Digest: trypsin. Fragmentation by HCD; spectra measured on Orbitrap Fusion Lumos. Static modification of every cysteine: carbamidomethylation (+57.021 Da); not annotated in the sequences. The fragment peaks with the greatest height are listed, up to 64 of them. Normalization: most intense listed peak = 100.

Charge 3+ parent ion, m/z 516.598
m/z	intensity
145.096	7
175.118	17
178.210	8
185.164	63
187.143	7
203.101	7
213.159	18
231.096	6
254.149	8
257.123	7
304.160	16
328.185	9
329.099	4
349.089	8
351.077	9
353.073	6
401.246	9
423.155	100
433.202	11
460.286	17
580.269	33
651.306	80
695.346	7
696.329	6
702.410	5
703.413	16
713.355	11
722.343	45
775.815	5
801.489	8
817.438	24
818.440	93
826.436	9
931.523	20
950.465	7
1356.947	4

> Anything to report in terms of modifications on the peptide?
The answer is no.

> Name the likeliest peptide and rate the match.
#1 ATVANAANLAAFEER [almost certain]

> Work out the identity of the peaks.
145.096 (a2), 175.118 (y1), 254.149 (b3-H2O), 257.123 (internal ANA), 304.160 (y2), 433.202 (y3), 580.269 (y4), 651.306 (y5), 695.346 (b8-H2O), 696.329 (b8-NH3), 713.355 (b8), 722.343 (y6), 826.436 (b9)
Looks chimeric with: VLDELTLAR (2+), giving 213.159 (b2), 328.185 (b3), 460.286 (y4), 702.410 (y6), 817.438 (y7)